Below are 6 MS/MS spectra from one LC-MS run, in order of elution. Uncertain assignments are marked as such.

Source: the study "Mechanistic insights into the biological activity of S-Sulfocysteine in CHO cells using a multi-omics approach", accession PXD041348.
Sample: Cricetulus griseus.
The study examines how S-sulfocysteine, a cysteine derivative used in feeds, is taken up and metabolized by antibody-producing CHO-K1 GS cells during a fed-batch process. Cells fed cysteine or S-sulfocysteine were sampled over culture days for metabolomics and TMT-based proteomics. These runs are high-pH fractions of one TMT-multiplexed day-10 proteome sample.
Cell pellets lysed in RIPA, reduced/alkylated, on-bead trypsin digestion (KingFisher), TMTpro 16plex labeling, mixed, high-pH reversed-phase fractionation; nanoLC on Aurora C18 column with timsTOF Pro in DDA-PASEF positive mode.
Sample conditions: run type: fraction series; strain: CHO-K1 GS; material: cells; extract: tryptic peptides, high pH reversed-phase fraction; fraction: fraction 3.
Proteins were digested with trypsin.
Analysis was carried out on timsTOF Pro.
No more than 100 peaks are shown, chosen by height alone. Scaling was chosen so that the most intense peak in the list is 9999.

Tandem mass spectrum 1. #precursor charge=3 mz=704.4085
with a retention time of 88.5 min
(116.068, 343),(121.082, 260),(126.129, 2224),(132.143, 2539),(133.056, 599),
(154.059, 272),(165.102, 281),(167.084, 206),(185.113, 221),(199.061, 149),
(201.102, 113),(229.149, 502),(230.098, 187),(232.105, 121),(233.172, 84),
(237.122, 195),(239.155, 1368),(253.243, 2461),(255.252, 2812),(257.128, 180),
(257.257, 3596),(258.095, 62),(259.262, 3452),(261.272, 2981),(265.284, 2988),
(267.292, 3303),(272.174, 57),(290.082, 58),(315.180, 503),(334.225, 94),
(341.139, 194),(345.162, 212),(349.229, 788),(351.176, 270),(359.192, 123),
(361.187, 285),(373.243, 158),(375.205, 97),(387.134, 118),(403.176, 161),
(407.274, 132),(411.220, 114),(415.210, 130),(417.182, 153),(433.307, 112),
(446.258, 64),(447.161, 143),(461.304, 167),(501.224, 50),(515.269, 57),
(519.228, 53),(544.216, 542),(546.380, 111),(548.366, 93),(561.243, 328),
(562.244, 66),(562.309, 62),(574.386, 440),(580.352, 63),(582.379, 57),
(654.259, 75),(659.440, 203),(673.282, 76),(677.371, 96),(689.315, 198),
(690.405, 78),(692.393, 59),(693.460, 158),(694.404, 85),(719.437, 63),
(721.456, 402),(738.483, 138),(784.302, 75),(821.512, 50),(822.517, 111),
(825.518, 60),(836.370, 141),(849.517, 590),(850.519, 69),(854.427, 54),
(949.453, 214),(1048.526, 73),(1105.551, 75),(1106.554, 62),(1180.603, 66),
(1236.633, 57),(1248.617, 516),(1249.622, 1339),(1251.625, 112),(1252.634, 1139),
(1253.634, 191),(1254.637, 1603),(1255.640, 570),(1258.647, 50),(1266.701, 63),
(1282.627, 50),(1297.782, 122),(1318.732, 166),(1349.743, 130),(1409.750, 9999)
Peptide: [TMTpro]-LGVK[TMTpro]GVLFQPC[Carbamidomethyl]ER
Reliability: 0.90
Fragment matches: y4 = 561.243; y6 = 836.370; y7 = 949.453; y8 = 1048.526; y9 = 1105.551; b3 = 574.386; y3-NH3 = 447.161; y4-NH3 = 544.216; reporter ion = 126.129; reporter ion = 132.143; y4 M+1 = 562.244; y9 M+1 = 1106.554

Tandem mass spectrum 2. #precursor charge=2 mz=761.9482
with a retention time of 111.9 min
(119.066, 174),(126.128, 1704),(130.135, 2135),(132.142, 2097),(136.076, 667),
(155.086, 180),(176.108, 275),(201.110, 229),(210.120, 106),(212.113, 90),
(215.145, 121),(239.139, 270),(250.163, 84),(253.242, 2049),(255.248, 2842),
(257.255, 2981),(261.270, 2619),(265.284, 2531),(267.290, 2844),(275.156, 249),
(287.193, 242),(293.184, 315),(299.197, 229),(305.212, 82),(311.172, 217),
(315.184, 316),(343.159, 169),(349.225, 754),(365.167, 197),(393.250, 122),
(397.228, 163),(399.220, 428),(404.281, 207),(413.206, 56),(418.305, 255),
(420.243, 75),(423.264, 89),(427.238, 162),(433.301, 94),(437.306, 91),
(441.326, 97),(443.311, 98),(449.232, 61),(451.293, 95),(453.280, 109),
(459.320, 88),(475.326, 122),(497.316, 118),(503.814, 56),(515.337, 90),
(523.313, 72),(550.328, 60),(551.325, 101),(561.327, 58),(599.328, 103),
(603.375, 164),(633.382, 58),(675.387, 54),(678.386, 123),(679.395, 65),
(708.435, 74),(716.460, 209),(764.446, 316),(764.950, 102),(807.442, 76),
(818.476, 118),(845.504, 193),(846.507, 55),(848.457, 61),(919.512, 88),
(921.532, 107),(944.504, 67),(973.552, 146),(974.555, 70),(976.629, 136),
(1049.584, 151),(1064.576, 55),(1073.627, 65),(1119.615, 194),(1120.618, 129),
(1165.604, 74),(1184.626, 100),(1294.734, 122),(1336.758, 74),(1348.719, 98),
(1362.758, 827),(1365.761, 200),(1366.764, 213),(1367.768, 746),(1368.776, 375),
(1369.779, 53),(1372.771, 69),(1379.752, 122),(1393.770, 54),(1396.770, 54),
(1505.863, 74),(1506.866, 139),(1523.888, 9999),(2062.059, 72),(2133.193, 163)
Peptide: [TMTpro]-VAQLEQVYIR
Reliability: 0.90
Fragment matches: y4 = 550.328; y5 = 678.386; y6 = 807.442; y9 = 1119.615; b1 = 404.281; b2 = 475.326; b3 = 603.375; b4 = 716.460; b5 = 845.504; b6 = 973.552; Y immonium = 136.076; intact tag = 305.212; reporter ion = 126.128; reporter ion = 130.135; reporter ion = 132.142; y5 M+1 = 679.395; b5 M+1 = 846.507; b6 M+1 = 974.555; y9 M+1 = 1120.618

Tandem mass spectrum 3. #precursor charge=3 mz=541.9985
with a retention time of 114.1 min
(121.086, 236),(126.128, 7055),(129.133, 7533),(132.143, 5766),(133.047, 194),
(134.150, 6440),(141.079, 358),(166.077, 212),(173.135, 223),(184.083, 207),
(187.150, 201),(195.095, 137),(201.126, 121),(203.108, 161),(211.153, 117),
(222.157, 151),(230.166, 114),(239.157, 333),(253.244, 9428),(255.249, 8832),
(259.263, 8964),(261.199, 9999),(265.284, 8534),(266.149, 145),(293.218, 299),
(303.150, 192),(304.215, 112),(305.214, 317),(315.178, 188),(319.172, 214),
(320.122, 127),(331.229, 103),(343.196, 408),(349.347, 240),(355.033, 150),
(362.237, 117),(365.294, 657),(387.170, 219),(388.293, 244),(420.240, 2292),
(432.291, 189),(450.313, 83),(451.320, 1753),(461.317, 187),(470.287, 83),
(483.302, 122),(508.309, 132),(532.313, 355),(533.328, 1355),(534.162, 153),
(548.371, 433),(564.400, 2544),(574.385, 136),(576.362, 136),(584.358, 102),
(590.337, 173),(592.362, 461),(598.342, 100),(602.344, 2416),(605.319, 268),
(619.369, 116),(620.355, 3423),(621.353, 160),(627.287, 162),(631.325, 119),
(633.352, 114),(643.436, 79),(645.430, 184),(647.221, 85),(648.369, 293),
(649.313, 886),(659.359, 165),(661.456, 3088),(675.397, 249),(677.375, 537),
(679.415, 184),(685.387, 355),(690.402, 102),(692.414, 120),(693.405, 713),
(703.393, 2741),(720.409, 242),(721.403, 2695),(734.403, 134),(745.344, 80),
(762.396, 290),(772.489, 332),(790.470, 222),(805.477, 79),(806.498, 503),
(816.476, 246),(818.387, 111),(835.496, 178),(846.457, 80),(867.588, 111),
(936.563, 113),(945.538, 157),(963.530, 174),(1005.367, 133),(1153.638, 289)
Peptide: [TMTpro]-DISTLEPLK[TMTpro]
Reliability: 0.60
Also possible: [TMTpro]-DLSTIEPLK[TMTpro] [0.35]
Fragment matches for the first candidate: y1 = 451.320; y2 = 564.400; y3 = 661.456; y3^2+ = 331.229; b1 = 420.240; b2 = 533.328; b3 = 620.355; b4 = 721.403; b6 = 963.530; y4-H2O = 772.489; b3-H2O = 602.344; b4-H2O = 703.393; b5-H2O = 816.476; a3 = 592.362; a4 = 693.405; intact tag = 305.214; reporter ion = 126.128; reporter ion = 129.133; reporter ion = 132.143; reporter ion = 134.150; b3 M+1 = 621.353

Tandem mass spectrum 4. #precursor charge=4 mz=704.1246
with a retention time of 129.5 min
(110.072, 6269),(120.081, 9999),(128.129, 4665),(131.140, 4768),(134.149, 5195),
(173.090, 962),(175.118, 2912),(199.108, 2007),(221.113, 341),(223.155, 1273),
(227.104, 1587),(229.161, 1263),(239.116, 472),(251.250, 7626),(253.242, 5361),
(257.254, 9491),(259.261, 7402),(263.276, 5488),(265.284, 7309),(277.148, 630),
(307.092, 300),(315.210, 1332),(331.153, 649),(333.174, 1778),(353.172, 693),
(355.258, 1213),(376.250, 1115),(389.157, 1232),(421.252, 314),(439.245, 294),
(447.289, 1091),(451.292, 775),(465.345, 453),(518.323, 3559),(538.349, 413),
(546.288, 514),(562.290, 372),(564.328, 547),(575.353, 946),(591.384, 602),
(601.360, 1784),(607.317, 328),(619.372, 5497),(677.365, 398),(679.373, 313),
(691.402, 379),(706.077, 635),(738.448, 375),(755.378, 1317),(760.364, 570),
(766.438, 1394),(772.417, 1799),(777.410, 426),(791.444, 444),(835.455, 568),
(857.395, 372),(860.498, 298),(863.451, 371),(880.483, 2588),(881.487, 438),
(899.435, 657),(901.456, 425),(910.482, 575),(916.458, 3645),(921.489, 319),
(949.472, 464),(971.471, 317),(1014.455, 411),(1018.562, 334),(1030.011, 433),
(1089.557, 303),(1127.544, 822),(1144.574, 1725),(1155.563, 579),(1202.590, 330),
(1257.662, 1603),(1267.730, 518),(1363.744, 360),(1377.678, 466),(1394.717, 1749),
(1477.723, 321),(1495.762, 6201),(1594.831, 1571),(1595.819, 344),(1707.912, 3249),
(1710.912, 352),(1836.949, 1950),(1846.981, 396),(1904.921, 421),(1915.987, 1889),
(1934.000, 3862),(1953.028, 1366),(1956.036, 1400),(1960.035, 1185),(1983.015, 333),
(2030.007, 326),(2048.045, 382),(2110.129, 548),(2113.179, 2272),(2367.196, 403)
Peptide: [TMTpro]-AAATFNPELVTHILDGSPENTRR
Reliability: 0.99
Fragment matches: y1 = 175.118; y6 = 772.417; y8 = 916.458; y10 = 1144.574; y11 = 1257.662; y12 = 1394.717; y13 = 1495.762; y14 = 1594.831; y15 = 1707.912; y16 = 1836.949; y17 = 1934.000; y18 = 2048.045; y21 = 2367.196; b1 = 376.250; b2 = 447.289; b3 = 518.323; b4 = 619.372; b5 = 766.438; b6 = 880.483; b13^2+ = 835.455; y6-NH3 = 755.378; y8-NH3 = 899.435; y9-NH3 = 1014.455; y10-NH3 = 1127.544; y12-NH3 = 1377.678; y13-H2O = 1477.723; y16-NH3^2+ = 910.482; y17-H2O = 1915.987; y18-H2O = 2030.007; b4-H2O = 601.360; b6-NH3 = 863.451; b8-NH3 = 1089.557; a5 = 738.448; internal-AT = 173.090; internal-PE-CO = 199.108; internal-PE = 227.104; internal-PELVTH = 677.365; H immonium = 110.072; F immonium = 120.081; reporter ion = 128.129; reporter ion = 131.140; reporter ion = 134.149; b6 M+1 = 881.487

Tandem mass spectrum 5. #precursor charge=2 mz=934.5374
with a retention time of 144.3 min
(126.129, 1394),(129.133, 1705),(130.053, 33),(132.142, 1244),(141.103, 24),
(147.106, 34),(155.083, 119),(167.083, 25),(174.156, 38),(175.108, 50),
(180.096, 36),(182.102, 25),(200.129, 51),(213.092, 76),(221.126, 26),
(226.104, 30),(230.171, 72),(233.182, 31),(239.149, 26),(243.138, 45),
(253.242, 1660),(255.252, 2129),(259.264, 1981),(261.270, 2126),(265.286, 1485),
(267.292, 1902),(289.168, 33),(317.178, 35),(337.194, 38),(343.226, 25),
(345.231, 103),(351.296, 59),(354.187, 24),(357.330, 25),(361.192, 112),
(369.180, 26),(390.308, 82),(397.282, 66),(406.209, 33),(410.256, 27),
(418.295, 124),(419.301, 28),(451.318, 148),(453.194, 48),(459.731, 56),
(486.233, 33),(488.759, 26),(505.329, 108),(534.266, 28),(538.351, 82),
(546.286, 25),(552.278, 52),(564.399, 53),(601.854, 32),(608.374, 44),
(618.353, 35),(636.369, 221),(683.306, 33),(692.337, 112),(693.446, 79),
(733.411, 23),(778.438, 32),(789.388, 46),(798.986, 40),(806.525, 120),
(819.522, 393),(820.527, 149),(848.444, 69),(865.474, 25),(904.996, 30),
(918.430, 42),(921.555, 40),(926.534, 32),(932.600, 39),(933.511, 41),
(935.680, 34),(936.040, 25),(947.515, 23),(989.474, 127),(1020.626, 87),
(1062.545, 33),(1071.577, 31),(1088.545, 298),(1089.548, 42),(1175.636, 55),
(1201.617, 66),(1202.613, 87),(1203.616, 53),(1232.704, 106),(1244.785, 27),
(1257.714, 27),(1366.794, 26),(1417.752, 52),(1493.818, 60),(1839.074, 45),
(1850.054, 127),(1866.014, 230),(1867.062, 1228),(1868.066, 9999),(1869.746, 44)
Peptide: [TMTpro]-ISMPDVDLELK[TMTpro]
Reliability: 0.90
Fragment matches: y1 = 451.318; y2 = 564.399; y3 = 693.446; y4 = 806.525; y5 = 921.555; y6 = 1020.626; y8 = 1232.704; b1 = 418.295; b2 = 505.329; b3 = 636.369; b5 = 848.444; b6 = 947.515; b7 = 1062.545; b8 = 1175.636; b10 = 1417.752; b3-H2O = 618.353; a3 = 608.374; parent = 1868.066; reporter ion = 126.129; reporter ion = 129.133; reporter ion = 132.142; b1 M+1 = 419.301
Likely co-fragmented peptide: [TMTpro]-EEEPEAVLPGAQPTLIPAISK[TMTpro]/3 at m/z 933.20, with y2 = 538.351; b3 = 692.337; b4 = 789.388; y5 = 819.522; b5 = 918.430; y6 = 932.600; b6 = 989.474; b7 = 1088.545; b8 = 1201.617

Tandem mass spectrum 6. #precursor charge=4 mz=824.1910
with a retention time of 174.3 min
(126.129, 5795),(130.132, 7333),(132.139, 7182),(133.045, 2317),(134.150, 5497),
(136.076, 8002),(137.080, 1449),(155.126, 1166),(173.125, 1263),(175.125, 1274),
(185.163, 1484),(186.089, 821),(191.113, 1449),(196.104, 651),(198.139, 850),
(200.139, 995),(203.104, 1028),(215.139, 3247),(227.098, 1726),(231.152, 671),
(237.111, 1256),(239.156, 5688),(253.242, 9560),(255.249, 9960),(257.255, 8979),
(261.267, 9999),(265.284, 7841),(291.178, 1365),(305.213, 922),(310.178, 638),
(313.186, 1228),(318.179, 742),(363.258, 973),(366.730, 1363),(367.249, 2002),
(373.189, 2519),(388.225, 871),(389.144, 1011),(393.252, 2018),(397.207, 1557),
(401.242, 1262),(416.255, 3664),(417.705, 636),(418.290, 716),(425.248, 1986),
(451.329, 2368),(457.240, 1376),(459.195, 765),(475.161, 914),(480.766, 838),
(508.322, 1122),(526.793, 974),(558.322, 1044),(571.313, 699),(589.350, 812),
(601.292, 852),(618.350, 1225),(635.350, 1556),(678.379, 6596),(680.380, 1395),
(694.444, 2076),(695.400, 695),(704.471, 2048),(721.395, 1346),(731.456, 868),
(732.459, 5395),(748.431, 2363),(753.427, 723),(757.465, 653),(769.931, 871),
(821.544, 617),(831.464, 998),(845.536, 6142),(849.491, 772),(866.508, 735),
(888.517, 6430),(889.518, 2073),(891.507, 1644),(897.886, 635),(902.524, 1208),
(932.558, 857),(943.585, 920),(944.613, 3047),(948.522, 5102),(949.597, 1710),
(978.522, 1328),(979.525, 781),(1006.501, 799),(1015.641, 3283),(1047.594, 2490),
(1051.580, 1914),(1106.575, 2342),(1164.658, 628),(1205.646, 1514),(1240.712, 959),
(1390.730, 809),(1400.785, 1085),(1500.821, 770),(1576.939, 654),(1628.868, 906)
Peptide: [TMTpro]-LMEPIYLVEIQC[Carbamidomethyl]PEQVVGGIYGVLNR
Reliability: 0.90
Fragment matches: y6 = 721.395; y8 = 891.507; y9 = 948.522; y10 = 1047.594; y14 = 1500.821; b3 = 678.379; b5 = 888.517; b6 = 1051.580; b7 = 1164.658; Y immonium = 136.076; intact tag = 305.213; reporter ion = 126.129; reporter ion = 130.132; reporter ion = 132.139; reporter ion = 134.150; Y immonium M+1 = 137.080; b5 M+1 = 889.518